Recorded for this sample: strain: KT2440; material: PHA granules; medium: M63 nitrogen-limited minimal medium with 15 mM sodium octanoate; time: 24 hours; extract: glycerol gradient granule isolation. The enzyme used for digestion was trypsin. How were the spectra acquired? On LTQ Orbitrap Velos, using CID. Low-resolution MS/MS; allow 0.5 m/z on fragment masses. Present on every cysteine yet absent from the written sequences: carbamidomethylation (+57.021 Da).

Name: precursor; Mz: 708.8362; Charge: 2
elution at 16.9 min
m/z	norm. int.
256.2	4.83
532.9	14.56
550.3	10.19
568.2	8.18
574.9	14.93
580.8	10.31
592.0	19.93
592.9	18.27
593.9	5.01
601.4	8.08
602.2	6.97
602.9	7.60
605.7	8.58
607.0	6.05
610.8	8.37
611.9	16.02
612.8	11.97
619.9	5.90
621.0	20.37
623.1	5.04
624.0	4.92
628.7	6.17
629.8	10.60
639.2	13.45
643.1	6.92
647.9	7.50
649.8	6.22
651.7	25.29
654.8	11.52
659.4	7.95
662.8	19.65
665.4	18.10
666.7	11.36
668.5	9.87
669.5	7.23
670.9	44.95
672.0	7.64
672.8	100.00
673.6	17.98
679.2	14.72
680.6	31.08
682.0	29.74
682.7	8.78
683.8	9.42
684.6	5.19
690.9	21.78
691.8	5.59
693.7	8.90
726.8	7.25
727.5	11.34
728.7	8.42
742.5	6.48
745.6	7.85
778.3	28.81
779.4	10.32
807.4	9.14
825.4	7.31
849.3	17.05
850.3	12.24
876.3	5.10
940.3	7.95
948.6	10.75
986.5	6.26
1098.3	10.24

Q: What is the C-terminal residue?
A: K, that is, lysine.

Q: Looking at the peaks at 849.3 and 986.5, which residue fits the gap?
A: Peak-to-peak difference 137.2; matches histidine (H), residue mass 137.1.

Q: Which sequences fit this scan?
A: SAGSQHASVSGETAK, probability 0.99

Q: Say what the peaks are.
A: 568.2 b6, 601.4 y12++, 629.8 y13++, 639.2 b7, 665.4 y14++, 778.3 y8, 779.4 y8 isotope, 825.4 b9, 849.3 y9, 986.5 y10, 1098.3 b12

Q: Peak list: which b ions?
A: b6, b7, b9 and b12.